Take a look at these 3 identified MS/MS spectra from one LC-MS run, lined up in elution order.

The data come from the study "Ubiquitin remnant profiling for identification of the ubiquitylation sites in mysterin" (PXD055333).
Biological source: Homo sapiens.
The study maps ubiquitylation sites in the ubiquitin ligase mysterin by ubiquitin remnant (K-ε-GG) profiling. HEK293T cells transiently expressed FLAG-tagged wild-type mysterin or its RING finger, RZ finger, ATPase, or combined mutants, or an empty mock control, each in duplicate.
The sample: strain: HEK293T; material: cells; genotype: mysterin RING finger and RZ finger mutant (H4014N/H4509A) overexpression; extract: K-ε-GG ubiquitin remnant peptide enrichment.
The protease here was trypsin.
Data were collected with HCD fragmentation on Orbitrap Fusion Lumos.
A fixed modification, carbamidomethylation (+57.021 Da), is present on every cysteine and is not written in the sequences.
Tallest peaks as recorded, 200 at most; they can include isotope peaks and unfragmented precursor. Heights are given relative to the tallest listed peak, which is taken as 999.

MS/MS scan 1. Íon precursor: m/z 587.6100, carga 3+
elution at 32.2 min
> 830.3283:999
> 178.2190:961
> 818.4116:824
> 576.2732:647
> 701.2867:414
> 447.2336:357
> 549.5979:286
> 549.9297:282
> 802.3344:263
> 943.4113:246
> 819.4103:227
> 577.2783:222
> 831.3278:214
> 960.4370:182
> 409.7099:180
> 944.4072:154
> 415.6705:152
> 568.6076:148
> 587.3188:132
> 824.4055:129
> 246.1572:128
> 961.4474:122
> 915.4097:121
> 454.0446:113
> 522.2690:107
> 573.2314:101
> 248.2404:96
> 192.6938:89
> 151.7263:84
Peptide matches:
#1 RDEEGNEIK[+114.0429]ESNAR	90%
Modified residues: a diglycine remnant of ubiquitin on K9; Bond coverage: 6 of 13; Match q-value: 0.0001; Observed mass: 1759.808 Da; Residues whose order the peaks leave open: R1-N6, S11-N12, A13-R14
Annotation: 246.1572 is y2 +AR, 447.2336 is y4 +SN, 576.2732 is y5 +E, 818.4116 is y6 +K[+114.0429], 409.7099 is y6++, 701.2867 is b6, 830.3283 is b7 +E, 415.6705 is b7++, 943.4113 is b8 +I, 802.3344 is a7, 577.2783 is y5 M+1, 819.4103 is y6 M+1, 831.3278 is b7 M+1, 944.4072 is b8 M+1

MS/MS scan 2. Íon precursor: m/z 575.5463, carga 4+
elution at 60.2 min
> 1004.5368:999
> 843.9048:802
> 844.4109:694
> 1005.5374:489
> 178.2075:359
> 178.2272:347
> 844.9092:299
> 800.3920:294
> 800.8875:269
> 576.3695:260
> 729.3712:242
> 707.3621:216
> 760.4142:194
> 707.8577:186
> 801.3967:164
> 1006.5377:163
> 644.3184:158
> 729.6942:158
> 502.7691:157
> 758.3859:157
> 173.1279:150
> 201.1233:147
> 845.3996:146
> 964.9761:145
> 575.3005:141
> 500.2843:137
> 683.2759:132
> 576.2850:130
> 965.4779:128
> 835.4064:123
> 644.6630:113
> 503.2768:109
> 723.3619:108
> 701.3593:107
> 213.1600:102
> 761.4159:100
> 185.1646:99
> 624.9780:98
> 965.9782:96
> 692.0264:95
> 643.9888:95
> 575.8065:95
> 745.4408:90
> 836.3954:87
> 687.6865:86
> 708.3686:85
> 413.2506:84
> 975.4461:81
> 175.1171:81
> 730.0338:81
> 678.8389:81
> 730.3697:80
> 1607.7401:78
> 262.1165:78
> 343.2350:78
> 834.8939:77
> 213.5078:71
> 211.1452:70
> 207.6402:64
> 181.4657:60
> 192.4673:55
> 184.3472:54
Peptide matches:
#1 ISGLK[+114.0429]SGEGSQHPFGAMNIVR	99%
Modified residues: a diglycine remnant of ubiquitin on K5; Bond coverage: 10 of 20; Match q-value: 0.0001; Observed mass: 2298.156 Da; Residues whose order the peaks leave open: G3-L4, G7-E8, S10-H12, P13-F14, G15-V20
Annotation: 175.1171 is y1 +R, 760.4142 is y7, 1004.5368 is y9 +PF, 502.7691 is y9++, 678.8389 is y12++ +SQH, 707.3621 is y13++ +G, 800.3920 is y15++ +GE, 843.9048 is y16++ +S, 964.9761 is y17++ +K[+114.0429], 729.3712 is y20+++ +SGL, 201.1233 is b2 +IS, 834.8939 is y16-H2O++, 835.4064 is y16-NH3++, 173.1279 is a2, 185.1646 is internal-IV-CO, 213.1600 is internal-IV, 413.2506 is internal-GLK[+114.0429], 500.2843 is internal-SGLK[+114.0429], 707.8577 is y13++ M+1, 761.4159 is y7 M+1, 800.8875 is y15++ M+1, 844.4109 is y16++ M+1, 844.9092 is y16++ M+2, 965.4779 is y17++ M+1, 965.9782 is y17++ M+2, 1005.5374 is y9 M+1, 1006.5377 is y9 M+2

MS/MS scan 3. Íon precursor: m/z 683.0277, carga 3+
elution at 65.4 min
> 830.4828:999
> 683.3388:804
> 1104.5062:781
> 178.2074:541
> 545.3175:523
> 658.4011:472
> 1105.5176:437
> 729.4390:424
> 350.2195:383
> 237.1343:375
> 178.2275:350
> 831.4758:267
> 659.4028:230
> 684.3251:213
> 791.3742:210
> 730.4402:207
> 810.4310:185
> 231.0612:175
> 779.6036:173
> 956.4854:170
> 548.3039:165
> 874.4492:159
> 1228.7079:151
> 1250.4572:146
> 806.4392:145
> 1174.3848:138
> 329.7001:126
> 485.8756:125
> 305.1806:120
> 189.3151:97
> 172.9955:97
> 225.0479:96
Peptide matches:
#1 STIKTDLDDDITALK[+114.0429]QR	90%
Modified residues: a diglycine remnant of ubiquitin on K15; Bond coverage: 6 of 16; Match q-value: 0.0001; Observed mass: 2046.061 Da; Residues whose order the peaks leave open: S1-D8, K15-R17
Annotation: 545.3175 is y3 +K[+114.0429]QR, 658.4011 is y4 +L, 329.7001 is y4++, 729.4390 is y5 +A, 830.4828 is y6 +T, 874.4492 is b8, 1104.5062 is b10 +DD, 231.0612 is internal-DD, 659.4028 is y4 M+1, 730.4402 is y5 M+1, 1105.5176 is b10 M+1